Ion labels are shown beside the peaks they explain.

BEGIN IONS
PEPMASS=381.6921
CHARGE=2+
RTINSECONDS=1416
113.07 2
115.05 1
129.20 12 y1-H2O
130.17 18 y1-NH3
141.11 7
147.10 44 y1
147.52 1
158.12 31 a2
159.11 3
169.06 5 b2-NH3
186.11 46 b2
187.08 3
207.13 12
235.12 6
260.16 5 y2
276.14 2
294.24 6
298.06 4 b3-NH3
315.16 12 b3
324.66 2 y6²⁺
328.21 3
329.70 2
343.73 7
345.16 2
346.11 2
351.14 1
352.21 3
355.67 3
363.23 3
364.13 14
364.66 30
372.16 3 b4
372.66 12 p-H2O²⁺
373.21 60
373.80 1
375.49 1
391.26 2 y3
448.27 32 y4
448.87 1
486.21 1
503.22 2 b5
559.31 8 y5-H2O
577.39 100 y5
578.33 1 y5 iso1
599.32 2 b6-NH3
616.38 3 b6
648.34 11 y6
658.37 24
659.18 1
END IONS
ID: NAEGMLK
Match confidence: near certain, 99%
PTMs: none
Precursor error: -5.9 ppm
Intensity explained: 64%
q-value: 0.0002
Stretches of unproven order: none

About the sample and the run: The sample originates from Prymnesium parvum. Sample details: strain: 12B1; material: lyophilized cell pellet; extract: tryptic peptides (urea/SDS lysate). The proteins had been digested by trypsin. Instrument used: Orbitrap Fusion. Fragmentation used: CID. Fragment m/z values are accurate only to about 0.5.